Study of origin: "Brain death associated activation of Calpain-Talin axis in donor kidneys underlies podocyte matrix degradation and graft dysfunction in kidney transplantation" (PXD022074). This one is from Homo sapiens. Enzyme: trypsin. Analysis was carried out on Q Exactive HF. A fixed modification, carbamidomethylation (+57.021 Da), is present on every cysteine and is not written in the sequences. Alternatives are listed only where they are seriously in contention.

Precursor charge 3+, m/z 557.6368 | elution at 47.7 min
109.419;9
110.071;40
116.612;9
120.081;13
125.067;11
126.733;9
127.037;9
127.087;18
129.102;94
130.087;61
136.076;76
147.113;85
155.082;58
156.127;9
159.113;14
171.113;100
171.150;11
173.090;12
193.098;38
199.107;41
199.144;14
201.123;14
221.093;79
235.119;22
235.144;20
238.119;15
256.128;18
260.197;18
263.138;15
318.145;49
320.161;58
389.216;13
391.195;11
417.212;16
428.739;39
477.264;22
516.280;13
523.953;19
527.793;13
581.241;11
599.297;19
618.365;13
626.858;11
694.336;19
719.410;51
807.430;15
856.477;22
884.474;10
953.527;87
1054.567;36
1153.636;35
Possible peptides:
#1 TPGYVVTPHTMNLLK: 99%
Modifications: none
Chemical formula: C76H123N19O21S
Theoretical neutral mass: 1669.8862 Da
Intensity explained: 88%
Bond coverage: 12 of 14
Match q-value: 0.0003
Protein: Glutamine--tRNA ligase (QARS1, P47897)
Assignments: 110.071 -> imm H, 127.087 -> int(PG-CO), 129.102 -> y1-H2O, 130.087 -> y1-NH3, 136.076 -> imm Y, 147.113 -> y1, 155.082 -> int(PG), 171.113 -> a2, 171.150 -> int(VV-CO), 193.098 -> int(GY-CO), 199.107 -> b2, 199.144 -> int(VV), 201.123 -> int(VT), 221.093 -> int(GY), 235.119 -> int(PH), 235.144 -> int(YV-CO), 238.119 -> b3-H2O, 256.128 -> b3, 260.197 -> y2, 263.138 -> int(YV), 318.145 -> int(PGY), 320.161 -> int(GYV), 417.212 -> int(PGYV), 428.739 -> y7(2+), 477.264 -> y8(2+), 516.280 -> int(PGYVV), 523.953 -> y14(3+), 527.793 -> y9(2+), 618.365 -> y5, 626.858 -> y11(2+), 694.336 -> int(PHTMNL), 719.410 -> y6, 856.477 -> y7, 953.527 -> y8, 1054.567 -> y9, 1153.636 -> y10